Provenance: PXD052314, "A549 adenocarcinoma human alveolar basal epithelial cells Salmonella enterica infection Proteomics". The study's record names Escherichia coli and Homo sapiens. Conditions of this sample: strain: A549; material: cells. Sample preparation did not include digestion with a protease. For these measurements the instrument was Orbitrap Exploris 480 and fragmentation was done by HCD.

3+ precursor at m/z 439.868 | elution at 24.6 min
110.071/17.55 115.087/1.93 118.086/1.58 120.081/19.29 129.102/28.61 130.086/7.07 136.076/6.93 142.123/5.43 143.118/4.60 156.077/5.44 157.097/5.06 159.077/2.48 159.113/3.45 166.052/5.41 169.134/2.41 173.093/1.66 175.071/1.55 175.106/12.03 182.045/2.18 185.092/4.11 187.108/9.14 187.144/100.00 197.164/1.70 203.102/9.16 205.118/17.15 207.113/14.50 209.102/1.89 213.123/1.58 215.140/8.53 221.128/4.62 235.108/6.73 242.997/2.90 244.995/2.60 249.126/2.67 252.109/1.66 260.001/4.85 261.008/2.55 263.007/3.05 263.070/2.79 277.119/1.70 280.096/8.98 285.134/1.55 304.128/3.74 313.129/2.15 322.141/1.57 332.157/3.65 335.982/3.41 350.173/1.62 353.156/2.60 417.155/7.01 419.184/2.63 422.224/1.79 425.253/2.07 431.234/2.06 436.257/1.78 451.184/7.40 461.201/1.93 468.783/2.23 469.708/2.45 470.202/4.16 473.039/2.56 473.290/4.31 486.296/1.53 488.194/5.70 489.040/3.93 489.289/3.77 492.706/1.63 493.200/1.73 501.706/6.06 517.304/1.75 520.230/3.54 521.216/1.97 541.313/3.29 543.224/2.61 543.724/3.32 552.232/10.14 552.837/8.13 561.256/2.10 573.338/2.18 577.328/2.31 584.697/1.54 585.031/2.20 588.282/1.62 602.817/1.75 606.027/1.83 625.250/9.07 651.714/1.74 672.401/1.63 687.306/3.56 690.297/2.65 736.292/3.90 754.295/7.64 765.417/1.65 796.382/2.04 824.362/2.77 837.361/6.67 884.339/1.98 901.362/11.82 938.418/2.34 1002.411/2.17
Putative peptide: TITTFEHAHNM[Oxidation]
Confidence: 99%
Chemical formula: C56H84N16O19S | Share of listed intensity explained: 57% | Bonds covered: 9 of 10 | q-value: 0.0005 | Source protein: Elongation factor 2 (EEF2, P13639) | Position in protein: 484-494
Peak annotations: 187.14: a2, 120.08: imm(F), 110.07: imm(H), 175.11: int. TT-CO, 901.36: y7, 552.23: y9++, 203.10: int. TT, 625.25: y5, 280.10: y2, 215.14: b2, 754.30: y6, 451.18: y7++, 417.16: y3, 837.36: y7-CH4SO, 501.71: y8++, 488.19: y4, 166.05: y1, 221.13: int. TF-CO, 185.09: int. TT-H2O, 736.29: y6-H2O, 520.23: y9-CH4SO++, 543.72: y9-NH3++, 263.07: y2-NH3, 249.13: int. TF, 690.30: y6-CH4SO, 419.18: y7-CH4SO++, 543.22: y9-H2O++, 353.16: y3-CH4SO, 469.71: y8-CH4SO++, 938.42: y8-CH4SO, 1002.41: y8, 313.13: y5++, 561.26: y5-CH4SO, 884.34: y7-NH3, 209.10: int. HA, 493.20: y8-NH3++, 277.12: int. FE, 252.11: int. HN, 492.71: y8-H2O++, 350.17: int. TTF